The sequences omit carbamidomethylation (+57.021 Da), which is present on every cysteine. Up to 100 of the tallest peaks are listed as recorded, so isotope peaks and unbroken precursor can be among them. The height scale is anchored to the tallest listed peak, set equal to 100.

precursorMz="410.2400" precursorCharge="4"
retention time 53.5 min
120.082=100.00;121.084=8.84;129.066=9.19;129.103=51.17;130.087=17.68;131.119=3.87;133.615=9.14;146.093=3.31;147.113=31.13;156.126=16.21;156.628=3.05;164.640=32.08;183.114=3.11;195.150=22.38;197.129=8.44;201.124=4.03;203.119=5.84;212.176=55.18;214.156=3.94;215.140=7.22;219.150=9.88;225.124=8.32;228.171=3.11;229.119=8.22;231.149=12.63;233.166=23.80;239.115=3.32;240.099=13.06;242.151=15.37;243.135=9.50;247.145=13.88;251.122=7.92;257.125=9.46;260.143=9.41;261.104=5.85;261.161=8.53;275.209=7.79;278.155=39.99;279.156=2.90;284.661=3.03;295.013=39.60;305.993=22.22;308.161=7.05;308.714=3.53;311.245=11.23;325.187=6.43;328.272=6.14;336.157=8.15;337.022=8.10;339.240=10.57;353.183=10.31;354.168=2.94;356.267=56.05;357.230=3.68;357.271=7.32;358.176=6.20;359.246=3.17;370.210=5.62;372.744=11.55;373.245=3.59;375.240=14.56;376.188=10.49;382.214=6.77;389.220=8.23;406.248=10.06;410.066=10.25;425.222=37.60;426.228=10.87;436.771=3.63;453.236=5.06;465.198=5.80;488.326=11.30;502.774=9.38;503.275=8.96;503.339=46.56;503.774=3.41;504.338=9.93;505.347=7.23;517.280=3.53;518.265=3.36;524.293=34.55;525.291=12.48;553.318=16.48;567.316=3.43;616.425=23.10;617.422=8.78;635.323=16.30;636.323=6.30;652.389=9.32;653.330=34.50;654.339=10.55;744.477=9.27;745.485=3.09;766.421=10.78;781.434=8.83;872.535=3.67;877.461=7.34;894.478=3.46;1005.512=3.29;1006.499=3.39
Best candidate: KKVFLQQLEVFMK
Confidence in the match: probable
Other contenders: nothing close
Modifications: none
Molecular formula: C78H128N18O18S
Theoretical neutral mass: 1636.9375 Da
Mass error: -4.0 ppm
Intensity explained: 65%
Backbone bonds with an ion: 11 of 12
Source protein: Betaine--homocysteine S-methyltransferase 1 (BHMT, Q93088)
Organism: Homo sapiens
Precursor neutral mass: 1636.931 Da
Order not fixed by the main ion series: none
Fragment annotation: [(147.113, "y1+"), (278.155, "y2+"), (425.222, "y3+"), (524.293, "y4+"), (653.330, "y5+"), (766.421, "y6+"), (894.478, "y7+"), (129.103, "b2++"), (356.267, "b3+"), (503.339, "b4+"), (616.425, "b5+"), (308.714, "b5++"), (744.477, "b6+"), (372.744, "b6++"), (872.535, "b7+"), (436.771, "b7++"), (130.087, "y1-NH3+"), (260.143, "y2-H2O+"), (635.323, "y5-H2O+"), (877.461, "y7-NH3+"), (1005.512, "y8-NH3+"), (502.774, "y8-H2O++"), (339.240, "b3-NH3+"), (328.272, "a3+"), (201.124, "int(EV-CO)"), (214.156, "int(LQ-CO)"), (215.140, "int(LE-CO)"), (219.150, "int(VF-CO)"), (225.124, "int(LE-H2O)"), (228.171, "int(KV)"), (229.119, "int(EV)"), (233.166, "int(FL-CO)"), (242.151, "int(LQ)"), (243.135, "int(LE)"), (247.145, "int(VF)"), (257.125, "int(QQ)"), (261.161, "int(FL)"), (358.176, "int(EVF-H2O)"), (370.210, "int(LQQ)"), (375.240, "int(KVF)"), (376.188, "int(EVF)"), (389.220, "int(FLQ)"), (488.326, "int(KVFL)"), (517.280, "int(FLQQ)"), (120.082, "F immonium"), (121.084, "F immonium M+1"), (279.156, "y2+ M+1"), (357.271, "b3+ M+1"), (373.245, "b6++ M+1"), (426.228, "y3+ M+1"), (503.275, "y8-H2O++ M+1"), (503.774, "y8-H2O++ M+2"), (504.338, "b4+ M+1"), (636.323, "y5-H2O+ M+1"), (654.339, "y5+ M+1"), (745.485, "b6+ M+1")]

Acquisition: The sample was prepared from Homo sapiens. Tandem mass spectra were obtained by HCD.